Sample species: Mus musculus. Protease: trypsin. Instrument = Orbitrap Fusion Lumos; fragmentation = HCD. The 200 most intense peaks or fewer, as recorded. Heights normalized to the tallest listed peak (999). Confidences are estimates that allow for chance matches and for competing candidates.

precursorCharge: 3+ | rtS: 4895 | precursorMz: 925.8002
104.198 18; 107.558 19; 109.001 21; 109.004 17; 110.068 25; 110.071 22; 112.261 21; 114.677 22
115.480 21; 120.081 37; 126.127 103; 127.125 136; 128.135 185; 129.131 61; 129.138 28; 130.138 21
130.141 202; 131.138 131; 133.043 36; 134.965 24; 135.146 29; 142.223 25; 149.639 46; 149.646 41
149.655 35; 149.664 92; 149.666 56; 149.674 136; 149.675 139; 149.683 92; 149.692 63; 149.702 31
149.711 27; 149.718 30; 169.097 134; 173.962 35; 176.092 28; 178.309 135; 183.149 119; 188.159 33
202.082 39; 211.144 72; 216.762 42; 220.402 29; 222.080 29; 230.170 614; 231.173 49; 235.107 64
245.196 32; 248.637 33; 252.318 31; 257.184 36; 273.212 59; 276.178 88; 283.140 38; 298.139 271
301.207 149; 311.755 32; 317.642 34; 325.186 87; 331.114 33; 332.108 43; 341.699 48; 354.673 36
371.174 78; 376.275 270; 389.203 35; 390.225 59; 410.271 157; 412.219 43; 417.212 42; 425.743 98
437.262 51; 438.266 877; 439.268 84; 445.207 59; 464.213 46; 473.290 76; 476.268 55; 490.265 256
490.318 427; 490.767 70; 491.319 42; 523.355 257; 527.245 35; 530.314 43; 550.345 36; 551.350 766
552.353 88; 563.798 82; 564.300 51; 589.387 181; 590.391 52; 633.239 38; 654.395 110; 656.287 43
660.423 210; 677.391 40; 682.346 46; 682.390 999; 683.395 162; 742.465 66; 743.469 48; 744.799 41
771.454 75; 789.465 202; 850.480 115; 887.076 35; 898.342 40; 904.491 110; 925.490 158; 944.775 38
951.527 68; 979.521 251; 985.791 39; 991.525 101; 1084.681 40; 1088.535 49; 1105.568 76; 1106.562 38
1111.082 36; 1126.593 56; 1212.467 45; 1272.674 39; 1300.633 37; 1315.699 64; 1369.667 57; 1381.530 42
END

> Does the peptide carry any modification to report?
Yes. On the peptide: a TMT 6/10/11-plex tag on the N-terminus, carbamidomethylation on C11 and a TMT 6/10/11-plex tag on K21.

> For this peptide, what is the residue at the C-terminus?
K (lysine).

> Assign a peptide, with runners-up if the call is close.
- (+229.16)-AHIMPAEFSSC(+57.02)PLNSDEAVNK(+229.16), confident, 99%

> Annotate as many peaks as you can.
110.07 is imm. H, 120.08 is imm. F, 126.13 is tag reporter, 127.13 is tag reporter, 128.14 is tag reporter, 129.13 is tag reporter, 129.14 is tag reporter, 130.14 is tag reporter, 130.14 is tag reporter, 131.14 is tag reporter, 133.04 is imm. C(cam), 169.10 is int. PA, 183.15 is int. PL-CO, 202.08 is int. NS, 211.14 is int. PL, 230.17 is cleaved tag, 231.17 is cleaved tag 13C, 235.11 is int. FS, 273.21 is a1, 276.18 is b3++, 298.14 is int. PAE, 301.21 is b1, 325.19 is int. PLN, 332.11 is int. SDE, 341.70 is b4++, 371.17 is int. C(+57.02)PL, 376.28 is y1, 390.23 is b5++, 410.27 is a2, 412.22 is int. PLNS, 425.74 is b6++, 438.27 is b2, 439.27 is b2 13C, 445.21 is int. PAEF, 473.29 is y2-NH3, 490.27 is b7++, 490.32 is y2, 490.77 is b7++ 13C, 491.32 is y2 13C, 523.36 is a3, 527.25 is int. PLNSD, 551.35 is b3, 552.35 is b3 13C, 563.80 is b8++, 564.30 is b8++ 13C, 589.39 is y3, 590.39 is y3 13C, 654.40 is a4, 656.29 is int. PLNSDE, 660.42 is y4, 682.39 is b4, 683.40 is b4 13C, 771.45 is y5-H2O, 789.47 is y5, 850.48 is b6, 904.49 is y6, 951.53 is a7, 979.52 is b7, 991.53 is y7, 1088.54 is y8-NH3, 1105.57 is y8, 1106.56 is y8 13C, 1126.59 is b8, 1315.70 is y10

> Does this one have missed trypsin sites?
No.